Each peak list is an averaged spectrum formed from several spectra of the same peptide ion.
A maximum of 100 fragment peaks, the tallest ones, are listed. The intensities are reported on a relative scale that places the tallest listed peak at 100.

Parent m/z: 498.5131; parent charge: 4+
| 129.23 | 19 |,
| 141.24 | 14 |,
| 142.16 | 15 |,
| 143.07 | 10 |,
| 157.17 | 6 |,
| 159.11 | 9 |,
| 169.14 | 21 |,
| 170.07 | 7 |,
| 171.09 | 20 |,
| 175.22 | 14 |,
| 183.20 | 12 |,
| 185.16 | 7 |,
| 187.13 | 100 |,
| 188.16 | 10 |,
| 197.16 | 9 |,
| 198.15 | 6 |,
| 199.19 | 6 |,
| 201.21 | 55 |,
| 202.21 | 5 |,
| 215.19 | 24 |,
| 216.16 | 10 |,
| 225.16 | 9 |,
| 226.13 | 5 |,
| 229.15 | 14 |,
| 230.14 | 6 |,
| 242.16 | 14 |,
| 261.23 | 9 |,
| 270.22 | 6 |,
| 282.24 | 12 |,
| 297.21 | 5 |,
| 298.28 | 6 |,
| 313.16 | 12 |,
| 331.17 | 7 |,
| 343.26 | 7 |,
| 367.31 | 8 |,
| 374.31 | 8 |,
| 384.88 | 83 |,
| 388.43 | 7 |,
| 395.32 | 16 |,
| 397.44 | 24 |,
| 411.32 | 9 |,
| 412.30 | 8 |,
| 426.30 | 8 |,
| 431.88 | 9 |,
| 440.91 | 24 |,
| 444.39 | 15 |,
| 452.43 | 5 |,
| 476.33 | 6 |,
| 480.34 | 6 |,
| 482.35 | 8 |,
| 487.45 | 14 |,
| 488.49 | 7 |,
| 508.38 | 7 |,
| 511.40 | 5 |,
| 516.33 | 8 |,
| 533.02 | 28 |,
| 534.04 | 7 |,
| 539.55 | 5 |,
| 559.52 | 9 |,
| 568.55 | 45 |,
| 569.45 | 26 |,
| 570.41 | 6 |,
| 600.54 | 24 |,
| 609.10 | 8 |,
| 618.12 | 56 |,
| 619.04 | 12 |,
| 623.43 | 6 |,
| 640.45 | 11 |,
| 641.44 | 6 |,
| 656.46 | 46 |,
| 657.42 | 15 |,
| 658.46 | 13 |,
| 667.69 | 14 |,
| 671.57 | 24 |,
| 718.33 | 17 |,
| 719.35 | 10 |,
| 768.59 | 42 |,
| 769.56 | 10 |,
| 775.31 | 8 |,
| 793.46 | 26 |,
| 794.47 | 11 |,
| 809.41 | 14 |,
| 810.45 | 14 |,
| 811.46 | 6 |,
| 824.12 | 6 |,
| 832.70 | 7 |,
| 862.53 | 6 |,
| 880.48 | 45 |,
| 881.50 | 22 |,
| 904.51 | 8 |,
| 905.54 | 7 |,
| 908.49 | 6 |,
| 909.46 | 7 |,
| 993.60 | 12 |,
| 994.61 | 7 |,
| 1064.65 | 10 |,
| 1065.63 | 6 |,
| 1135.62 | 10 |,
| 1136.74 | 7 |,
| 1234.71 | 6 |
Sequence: DVLDNTVVAALSHSSAHVR
Reliability: 99%
Elemental formula: C84H139N27O29 | Explained intensity: 42% | Cleavages seen: 13 of 18 | Stretches of unproven order: D1-V2, D4-T6, H17-V18
Fragment ions: a2 187.13; y12++ 618.12; y6 656.46; y11++ 568.55; y8 880.48; y10++ 533.02; y7 793.46; b2 215.19; y7++ 397.44; y8++ 440.91; y8 isotope 881.50; y6 isotope 657.42; y1 175.22; y13++ 667.69; y9 993.60; y7 isotope 794.47; b6-H2O 640.45; y10 1064.65; y11 1135.62; y11-H2O++ 559.52; y3 411.32; b2-H2O 197.16; y4 482.35; y16++ 832.70; y11 isotope 1136.74; y9 isotope 994.61; y1-H2O 157.17; y8-H2O 862.53; y10 isotope 1065.63; y12 1234.71

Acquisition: organism=Zea mays. Fragmentation | HCD. Low-resolution MS/MS; allow 0.5 m/z on fragment masses.